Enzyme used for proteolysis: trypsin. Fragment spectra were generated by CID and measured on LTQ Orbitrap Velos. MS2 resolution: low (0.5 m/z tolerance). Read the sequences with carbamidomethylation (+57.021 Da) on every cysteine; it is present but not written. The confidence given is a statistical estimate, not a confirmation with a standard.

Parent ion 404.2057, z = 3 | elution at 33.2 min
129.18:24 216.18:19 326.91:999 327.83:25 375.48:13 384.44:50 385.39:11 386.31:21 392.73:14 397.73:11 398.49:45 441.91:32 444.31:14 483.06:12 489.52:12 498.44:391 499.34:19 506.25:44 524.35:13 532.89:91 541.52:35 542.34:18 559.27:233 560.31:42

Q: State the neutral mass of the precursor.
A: The calculation (m/z − 1.00728) × 3 returns 1209.595 Da.

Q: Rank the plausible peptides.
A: SKLDDSRFDK (0.99)

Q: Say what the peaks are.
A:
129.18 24 y1-H2O
216.18 19 ?
326.91 999 y5++
327.83 25 ?
375.48 13 ?
384.44 50 y6++
385.39 11 ?
386.31 21 ?
392.73 14 ?
397.73 11 ?
398.49 45 precursor-H2O+++
441.91 32 y7++
444.31 14 ?
483.06 12 ?
489.52 12 ?
498.44 391 y8++
499.34 19 ?
506.25 44 ?
524.35 13 ?
532.89 91 b9++
541.52 35 ?
542.34 18 ?
559.27 233 b5
560.31 42 b5 isotope

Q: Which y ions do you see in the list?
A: y5, y6, y7 and y8.

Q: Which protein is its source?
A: Transcriptional/translational repressor BpuR (bpuR, O51076), residues 99 to 108.

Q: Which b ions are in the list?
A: b5 and b9.

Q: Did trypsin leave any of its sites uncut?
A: The count is 2, after K2 and R7.